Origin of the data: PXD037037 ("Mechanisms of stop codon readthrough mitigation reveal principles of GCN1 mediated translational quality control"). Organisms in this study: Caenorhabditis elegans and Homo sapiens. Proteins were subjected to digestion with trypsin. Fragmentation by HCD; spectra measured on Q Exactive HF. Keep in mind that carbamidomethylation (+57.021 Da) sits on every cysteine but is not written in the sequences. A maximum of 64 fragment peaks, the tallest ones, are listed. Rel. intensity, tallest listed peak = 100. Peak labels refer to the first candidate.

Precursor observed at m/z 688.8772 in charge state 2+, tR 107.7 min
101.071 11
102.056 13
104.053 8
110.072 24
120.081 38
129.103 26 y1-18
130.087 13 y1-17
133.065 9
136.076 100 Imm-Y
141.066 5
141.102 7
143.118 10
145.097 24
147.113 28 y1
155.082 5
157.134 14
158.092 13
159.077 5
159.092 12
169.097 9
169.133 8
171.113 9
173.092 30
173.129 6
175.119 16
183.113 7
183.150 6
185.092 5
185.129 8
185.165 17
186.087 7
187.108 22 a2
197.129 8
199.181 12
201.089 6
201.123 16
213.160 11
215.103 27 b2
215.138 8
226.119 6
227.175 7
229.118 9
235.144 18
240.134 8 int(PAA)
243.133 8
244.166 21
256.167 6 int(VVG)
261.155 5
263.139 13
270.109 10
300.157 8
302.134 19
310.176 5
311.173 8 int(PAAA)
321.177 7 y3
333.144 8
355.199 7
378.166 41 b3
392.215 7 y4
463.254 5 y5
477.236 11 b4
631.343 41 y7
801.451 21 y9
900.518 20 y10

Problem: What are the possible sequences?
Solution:
1. DVYVVGIPAAASSK (prob. 99%)

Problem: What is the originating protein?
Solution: Lysozyme-like protein 1 (lys-1, O62415, Caenorhabditis elegans), residues 260 to 273.

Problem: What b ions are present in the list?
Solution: b2, b3 and b4.

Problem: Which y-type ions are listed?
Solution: y1, y3, y4, y5, y7, y9 and y10.